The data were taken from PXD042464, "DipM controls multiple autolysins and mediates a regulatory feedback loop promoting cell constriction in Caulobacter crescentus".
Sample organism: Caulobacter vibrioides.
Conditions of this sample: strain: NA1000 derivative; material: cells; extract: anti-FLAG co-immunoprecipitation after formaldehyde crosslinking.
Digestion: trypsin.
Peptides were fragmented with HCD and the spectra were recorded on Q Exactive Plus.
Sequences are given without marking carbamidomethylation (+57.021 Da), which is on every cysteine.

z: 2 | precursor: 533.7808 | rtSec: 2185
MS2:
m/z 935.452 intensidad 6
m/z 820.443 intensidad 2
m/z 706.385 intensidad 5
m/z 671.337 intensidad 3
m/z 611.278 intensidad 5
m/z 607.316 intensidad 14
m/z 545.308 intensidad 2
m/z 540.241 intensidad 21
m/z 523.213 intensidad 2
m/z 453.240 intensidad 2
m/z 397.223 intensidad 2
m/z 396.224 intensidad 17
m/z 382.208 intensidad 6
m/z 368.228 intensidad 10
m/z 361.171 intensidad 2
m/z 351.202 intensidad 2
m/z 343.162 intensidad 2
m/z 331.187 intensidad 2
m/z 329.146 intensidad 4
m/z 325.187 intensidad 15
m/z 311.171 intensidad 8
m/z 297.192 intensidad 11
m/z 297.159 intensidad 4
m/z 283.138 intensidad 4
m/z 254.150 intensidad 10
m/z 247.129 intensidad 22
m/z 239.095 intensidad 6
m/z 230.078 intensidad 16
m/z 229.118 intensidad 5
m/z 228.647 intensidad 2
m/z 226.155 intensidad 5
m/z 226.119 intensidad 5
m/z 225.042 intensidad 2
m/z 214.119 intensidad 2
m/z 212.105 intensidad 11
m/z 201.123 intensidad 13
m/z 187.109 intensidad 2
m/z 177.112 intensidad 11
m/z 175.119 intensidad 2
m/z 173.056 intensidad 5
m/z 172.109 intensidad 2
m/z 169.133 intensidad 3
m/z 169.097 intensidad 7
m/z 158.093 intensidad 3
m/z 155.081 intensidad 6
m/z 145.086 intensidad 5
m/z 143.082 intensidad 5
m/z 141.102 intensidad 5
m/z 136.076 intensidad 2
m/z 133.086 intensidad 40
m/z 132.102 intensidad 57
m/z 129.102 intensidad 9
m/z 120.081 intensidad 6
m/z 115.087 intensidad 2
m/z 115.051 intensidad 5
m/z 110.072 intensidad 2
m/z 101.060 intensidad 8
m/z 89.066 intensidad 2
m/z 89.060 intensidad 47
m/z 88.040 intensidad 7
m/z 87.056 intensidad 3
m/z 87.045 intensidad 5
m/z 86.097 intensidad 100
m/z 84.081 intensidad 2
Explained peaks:
* 86.10 = imm L/I
* 87.06 = imm N
* 88.04 = imm D
* 115.05 = int. GG
* 132.10 = y1
* 141.10 = a2
* 155.08 = int. PG
* 169.10 = b2
* 173.06 = int. GD
* 212.11 = int. PN
* 214.12 = int. NV
* 226.12 = b3
* 229.12 = y2-H2O
* 230.08 = int. GGD
* 247.13 = y2
* 254.15 = int. PGV
* 283.14 = int. APN
* 297.19 = a4
* 311.17 = int. PNV
* 325.19 = b4
* 329.15 = int. VGGD
* 343.16 = y4-H2O
* 361.17 = y4
* 368.23 = a5
* 382.21 = int. VAPN
* 396.22 = b5
* 540.24 = int. PNVGGD
* 607.32 = b7
* 671.34 = y7
* 706.39 = b8
* 935.45 = b11
Best candidate: APGVAPNVGGDI, probability 0.99
PTMs: none
Molecular formula: C46H75N13O16
Calculated monoisotopic mass: 1065.5455 Da
Bonds covered: 8 of 11
Source protein: Adenosine 5'-phosphosulfate reductase (cysH, A0A0H3C7B1)
Protein's organism: Caulobacter vibrioides
Residues the ladder does not order: A1-P2, P6-N7